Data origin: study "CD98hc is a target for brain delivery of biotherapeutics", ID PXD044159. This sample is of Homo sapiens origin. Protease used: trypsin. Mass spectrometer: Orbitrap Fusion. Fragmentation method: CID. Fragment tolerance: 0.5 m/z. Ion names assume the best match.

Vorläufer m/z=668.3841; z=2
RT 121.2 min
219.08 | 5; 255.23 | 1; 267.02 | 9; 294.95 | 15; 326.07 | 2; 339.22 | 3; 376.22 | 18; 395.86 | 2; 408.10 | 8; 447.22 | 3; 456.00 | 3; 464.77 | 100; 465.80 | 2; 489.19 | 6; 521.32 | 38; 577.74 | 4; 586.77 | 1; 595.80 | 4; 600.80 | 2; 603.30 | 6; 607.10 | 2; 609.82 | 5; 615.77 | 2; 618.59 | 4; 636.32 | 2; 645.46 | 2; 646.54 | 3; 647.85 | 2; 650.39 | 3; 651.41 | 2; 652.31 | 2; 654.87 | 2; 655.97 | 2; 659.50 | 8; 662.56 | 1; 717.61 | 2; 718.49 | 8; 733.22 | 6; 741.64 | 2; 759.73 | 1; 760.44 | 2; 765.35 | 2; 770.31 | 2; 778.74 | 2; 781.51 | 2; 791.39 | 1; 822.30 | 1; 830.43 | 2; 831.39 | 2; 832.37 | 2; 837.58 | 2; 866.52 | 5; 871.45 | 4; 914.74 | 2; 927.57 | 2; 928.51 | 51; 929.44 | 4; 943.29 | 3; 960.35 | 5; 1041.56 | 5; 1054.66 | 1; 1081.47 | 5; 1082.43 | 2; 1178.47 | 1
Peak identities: 376.22 [y1]; 489.19 [y2]; 603.30 [y3]; 718.49 [y4]; 928.51 [y6]; 464.77 [y6++]; 1041.56 [y7]; 521.32 [y7++]; 294.95 [b2]; 408.10 [b3]; 733.22 [b6]; 960.35 [b8]; 577.74 [y8-H2O++]; 943.29 [b8-NH3]; 267.02 [a2]; 659.50 [prec-H2O++]; 929.44 [y6 isotope]
Candidate sequences:
1) YMLPLDNLK[TMT6plex], 0.99
Elemental formula: C59[13C]4H103N12[15N]O16S | Bonds covered: 6 of 8 | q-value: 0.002 | Neutral mass: 1334.754 Da